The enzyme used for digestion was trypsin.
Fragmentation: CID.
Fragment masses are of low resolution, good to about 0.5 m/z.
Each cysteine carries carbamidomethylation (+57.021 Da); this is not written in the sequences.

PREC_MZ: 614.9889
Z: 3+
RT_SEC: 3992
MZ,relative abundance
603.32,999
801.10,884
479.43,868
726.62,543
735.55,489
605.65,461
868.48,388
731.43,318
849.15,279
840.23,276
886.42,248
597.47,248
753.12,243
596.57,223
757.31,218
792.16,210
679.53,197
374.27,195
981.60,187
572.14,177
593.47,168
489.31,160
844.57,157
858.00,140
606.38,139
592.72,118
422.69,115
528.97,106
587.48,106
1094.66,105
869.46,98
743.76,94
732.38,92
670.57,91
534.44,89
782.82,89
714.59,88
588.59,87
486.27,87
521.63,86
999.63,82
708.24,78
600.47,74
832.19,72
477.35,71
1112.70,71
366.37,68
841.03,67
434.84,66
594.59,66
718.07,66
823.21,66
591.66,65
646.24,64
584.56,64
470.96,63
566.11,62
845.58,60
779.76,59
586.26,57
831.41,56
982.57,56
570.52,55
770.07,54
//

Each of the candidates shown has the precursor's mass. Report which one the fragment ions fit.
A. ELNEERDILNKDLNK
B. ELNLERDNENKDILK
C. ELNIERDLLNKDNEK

A; ELNEERDILNKDLNK. b and y ion matches: 17 for A, 5 for B and 5 for C.

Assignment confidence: 98%
What each peak is:
y6^2 366.37
y3 374.27
y7^2 422.69
b7-H2O^2 434.84
y8^2 479.43
b4 486.27
y4 489.31
y13^3 534.44
y14^3 572.14
y11-H2O^2 670.57
y11^2 679.53
b12-H2O^2 726.62
y6 731.43
y6+i 732.38
b12^2 735.55
b13^2 or y13-H2O^2 792.16
y13^2 801.10
y7 844.57
y7+i 845.58
b14^2 849.15
b7 886.42
b8 999.63
b9 1112.70